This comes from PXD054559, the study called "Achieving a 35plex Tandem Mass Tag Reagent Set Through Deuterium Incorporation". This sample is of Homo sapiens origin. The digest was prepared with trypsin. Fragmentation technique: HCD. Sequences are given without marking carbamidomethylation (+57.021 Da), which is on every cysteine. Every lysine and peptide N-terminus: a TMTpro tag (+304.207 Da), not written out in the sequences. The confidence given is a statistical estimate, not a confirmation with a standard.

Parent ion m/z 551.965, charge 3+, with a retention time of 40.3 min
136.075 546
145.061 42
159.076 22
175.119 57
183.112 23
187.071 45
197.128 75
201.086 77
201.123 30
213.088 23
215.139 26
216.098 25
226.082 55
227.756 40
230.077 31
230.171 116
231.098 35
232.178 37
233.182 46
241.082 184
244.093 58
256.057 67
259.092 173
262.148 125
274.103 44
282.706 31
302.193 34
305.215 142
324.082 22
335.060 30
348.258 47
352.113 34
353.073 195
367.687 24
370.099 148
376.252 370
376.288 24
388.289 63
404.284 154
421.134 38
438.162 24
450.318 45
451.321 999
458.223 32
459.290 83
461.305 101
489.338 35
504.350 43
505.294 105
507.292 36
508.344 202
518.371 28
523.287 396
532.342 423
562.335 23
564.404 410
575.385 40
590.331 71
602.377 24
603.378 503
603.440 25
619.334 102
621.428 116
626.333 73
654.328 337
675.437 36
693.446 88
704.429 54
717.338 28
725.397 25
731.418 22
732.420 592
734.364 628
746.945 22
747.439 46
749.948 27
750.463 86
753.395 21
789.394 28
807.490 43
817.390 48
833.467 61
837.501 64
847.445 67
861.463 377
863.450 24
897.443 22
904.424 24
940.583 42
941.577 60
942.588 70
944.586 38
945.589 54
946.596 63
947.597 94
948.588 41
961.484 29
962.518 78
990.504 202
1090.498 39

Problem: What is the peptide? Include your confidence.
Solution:
- AM[+15.9949]MYSGELK 0.98

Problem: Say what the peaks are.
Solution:
  451.32 y1
  136.08 Y immonium
  564.40 y2
  523.29 b2
  376.25 b1
  654.33 b3
  305.22 tag ion
  693.45 y3
  750.46 y4
  459.29 b2-CH4SO
  626.33 a3
  590.33 b3-CH4SO
  837.50 y5
  817.39 b4
  348.26 a1
  274.10 internal-SGE
  1090.50 b7
  675.44 y3-H2O
  282.71 y2(2+)
  789.39 a4
  904.42 b5
  897.44 b6-CH4SO
  753.40 b4-CH4SO

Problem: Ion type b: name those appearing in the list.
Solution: b1, b2, b3, b4, b5 and b7.

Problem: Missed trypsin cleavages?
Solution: No, none.

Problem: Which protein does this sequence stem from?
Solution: Inosine-5'-monophosphate dehydrogenase 2 (IMPDH2, P12268), residues 481 to 489.

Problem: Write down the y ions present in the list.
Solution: y1, y2, y3, y4 and y5.